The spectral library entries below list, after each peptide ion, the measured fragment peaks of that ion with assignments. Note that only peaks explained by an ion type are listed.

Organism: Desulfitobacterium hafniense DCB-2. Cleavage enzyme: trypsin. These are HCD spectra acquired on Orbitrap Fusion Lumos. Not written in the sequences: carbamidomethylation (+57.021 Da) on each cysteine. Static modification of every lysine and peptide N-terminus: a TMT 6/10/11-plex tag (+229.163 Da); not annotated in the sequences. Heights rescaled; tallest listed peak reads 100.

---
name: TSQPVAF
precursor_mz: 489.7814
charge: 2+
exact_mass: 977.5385
data:
- [120.082, 18, "imm. F"]
- [166.088, 22, "y1"]
- [169.135, 19, "internal PV-CO"]
- [197.130, 4, "internal PV"]
- [230.172, 28, "intact tag"]
- [237.125, 7, "y2"]
- [331.220, 8, "b1"]
- [400.243, 5, "b2-H2O"]
- [418.253, 19, "b2"]
- [518.318, 17, "a3"]
- [528.302, 7, "b3-H2O"]
- [546.313, 100, "b3"]
- [643.367, 6, "b4"]
- [714.441, 7, "a5"]
- [742.436, 6, "b5"]
Certainty: 98%